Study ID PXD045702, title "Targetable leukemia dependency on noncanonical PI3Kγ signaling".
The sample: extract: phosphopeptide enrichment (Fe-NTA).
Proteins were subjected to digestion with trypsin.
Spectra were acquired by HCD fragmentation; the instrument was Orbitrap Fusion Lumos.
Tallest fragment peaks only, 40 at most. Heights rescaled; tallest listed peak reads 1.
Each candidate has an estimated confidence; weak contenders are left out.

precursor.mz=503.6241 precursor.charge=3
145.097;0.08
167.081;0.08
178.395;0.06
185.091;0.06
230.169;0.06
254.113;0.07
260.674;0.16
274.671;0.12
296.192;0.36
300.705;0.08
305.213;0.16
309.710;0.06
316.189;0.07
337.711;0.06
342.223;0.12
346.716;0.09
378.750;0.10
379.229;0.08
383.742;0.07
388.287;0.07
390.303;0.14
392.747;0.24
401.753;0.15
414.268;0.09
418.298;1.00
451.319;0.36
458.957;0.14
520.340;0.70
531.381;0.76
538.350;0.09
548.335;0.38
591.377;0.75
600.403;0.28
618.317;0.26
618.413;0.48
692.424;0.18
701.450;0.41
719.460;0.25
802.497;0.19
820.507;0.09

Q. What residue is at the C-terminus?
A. That is lysine (K).

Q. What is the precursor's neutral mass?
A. Taking the proton mass 1.00728 off the m/z and then multiplying by 3 gives 1507.850 Da.

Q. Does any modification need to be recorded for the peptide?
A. Yes. Present: a TMTpro tag on the N-terminus, phosphorylation on S7 and a TMTpro tag on K8.

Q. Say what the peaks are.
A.
260.67 y2-H3PO4++
296.19 y3-H3PO4++
305.21 cleaved tag
346.72 y4-H3PO4++
390.30 a1+
418.30 b1+
451.32 y1+
520.34 y2-H3PO4+
531.38 b2+
591.38 y3-H3PO4+
600.40 b3-H2O+
618.32 y2+
618.41 b3+
692.42 y4-H3PO4+
701.45 b4-H2O+
719.46 b4+
802.50 b5-H2O+
820.51 b5+

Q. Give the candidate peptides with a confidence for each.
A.
* [TMTpro]-IISTTAS[Phospho]K[TMTpro] [0.99]

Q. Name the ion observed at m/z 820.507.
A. The ion observed at m/z 820.507 is b5+. It represents the first 5 residues (IISTT), charge 1+.

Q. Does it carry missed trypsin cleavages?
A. No site was missed.